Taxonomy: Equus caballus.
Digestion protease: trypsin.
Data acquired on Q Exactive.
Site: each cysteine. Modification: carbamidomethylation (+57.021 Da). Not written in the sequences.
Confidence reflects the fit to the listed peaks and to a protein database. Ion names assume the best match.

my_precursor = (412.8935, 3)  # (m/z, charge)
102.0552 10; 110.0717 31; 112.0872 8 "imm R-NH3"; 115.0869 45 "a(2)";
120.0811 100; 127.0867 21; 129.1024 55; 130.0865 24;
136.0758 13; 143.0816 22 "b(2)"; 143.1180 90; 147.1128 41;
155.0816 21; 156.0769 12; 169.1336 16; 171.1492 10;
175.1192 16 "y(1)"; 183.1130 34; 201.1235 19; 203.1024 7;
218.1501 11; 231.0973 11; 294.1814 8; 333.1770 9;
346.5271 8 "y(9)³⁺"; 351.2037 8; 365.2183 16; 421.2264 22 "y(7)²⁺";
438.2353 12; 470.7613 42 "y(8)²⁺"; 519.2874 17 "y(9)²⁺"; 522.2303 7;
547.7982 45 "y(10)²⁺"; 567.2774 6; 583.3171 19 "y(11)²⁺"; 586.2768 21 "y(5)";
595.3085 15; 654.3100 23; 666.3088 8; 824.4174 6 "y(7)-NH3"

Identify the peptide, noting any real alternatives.
AAGPVVRPCPGR (secure)